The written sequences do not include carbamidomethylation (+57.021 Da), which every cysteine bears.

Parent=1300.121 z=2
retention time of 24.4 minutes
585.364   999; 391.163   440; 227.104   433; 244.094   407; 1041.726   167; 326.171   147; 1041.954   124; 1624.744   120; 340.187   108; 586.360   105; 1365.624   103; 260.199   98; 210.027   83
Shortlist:
#1 NEFPEISTTSKYEANMGDPEVLK	60%
Measured neutral mass: 2598.227 Da
Matched peaks: y5 585.364, b3 391.163, int PE 227.104, b2 244.094, int PEV 326.171, int PEI 340.187, y2 260.199

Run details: Enzymatic digestion was performed using trypsin. Data were collected with HCD fragmentation on Q Exactive HF.